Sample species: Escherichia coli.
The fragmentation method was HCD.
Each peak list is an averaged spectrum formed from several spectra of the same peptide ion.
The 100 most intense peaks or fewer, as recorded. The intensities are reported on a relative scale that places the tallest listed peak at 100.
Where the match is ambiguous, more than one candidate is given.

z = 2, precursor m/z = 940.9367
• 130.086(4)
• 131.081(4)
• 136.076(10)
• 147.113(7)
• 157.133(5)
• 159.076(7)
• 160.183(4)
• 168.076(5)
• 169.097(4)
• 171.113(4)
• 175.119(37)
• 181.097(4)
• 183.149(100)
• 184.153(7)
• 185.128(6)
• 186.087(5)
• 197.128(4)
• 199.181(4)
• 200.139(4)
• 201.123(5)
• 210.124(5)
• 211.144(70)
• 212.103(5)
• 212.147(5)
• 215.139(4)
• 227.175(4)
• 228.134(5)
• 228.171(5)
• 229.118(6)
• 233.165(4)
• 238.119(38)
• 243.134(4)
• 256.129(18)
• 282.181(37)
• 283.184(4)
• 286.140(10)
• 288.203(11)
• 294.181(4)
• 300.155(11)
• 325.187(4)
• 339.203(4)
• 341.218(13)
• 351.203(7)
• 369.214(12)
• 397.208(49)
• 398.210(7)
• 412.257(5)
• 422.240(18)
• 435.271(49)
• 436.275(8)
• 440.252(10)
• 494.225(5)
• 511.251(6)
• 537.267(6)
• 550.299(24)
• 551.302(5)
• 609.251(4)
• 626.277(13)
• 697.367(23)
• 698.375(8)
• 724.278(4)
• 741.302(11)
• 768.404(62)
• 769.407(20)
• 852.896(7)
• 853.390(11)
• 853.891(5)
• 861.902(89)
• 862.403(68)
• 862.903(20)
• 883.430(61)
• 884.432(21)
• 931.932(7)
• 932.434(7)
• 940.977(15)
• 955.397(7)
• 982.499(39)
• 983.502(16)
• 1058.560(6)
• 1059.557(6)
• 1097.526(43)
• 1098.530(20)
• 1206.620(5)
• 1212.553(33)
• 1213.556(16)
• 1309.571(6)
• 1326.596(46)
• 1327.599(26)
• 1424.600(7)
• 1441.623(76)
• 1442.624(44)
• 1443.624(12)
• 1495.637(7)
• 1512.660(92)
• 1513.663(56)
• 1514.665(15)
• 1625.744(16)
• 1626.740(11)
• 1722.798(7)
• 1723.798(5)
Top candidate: GTPLADNDDVDAFDFIR - 0.99
Modified residues: none
Formula: C82H121N21O30
Monoisotopic mass: 1879.8588 Da
Explained intensity: 90%
Taxon: Escherichia coli
Order taken from the database: G1-T2
Fragment assignments: 131.081 a_2, 157.133 int LA-28, 159.076 b_2, 175.119 y_1, 183.149 int PL-28, 184.153 int PL-28 iso1, 185.128 int LA, 211.144 int PL, 212.147 int PL iso1, 228.134 a_3, 238.119 b_3-18, 256.129 b_3, 282.181 int PLA, 283.184 int PLA iso1, 286.140 int VDA, 288.203 y_2, 300.155 int LAD, 341.218 a_4, 351.203 b_4-18, 369.214 b_4, 397.208 int PLAD, 398.210 int PLAD iso1, 412.257 a_5, 422.240 b_5-18, 435.271 y_3, 436.275 y_3 iso1, 440.252 b_5, 511.251 int PLADN, 537.267 b_6-18, 550.299 y_4, 551.302 y_4 iso1, 626.277 int PLADND, 697.367 y_5, 698.375 y_5 iso1, 768.404 y_6, 769.407 y_6 iso1, 852.896 y_15-18^2, 853.390 y_15-17^2, 853.891 y_15-17^2 iso1, 861.902 y_15^2, 862.403 y_15^2 iso1, 862.903 y_15^2 iso2, 883.430 y_7, 884.432 y_7 iso1, 931.932 precursor-18^2, 932.434 precursor-18^2 iso1, 982.499 y_8, 983.502 y_8 iso1, 1097.526 y_9, 1098.530 y_9 iso1, 1212.553 y_10, 1213.556 y_10 iso1, 1309.571 y_11-17, 1326.596 y_11, 1327.599 y_11 iso1, 1424.600 y_12-17, 1441.623 y_12, 1442.624 y_12 iso1, 1443.624 y_12 iso2, 1495.637 y_13-17, 1512.660 y_13, 1513.663 y_13 iso1, 1514.665 y_13 iso2, 1625.744 y_14, 1626.740 y_14 iso1, 1722.798 y_15, 1723.798 y_15 iso1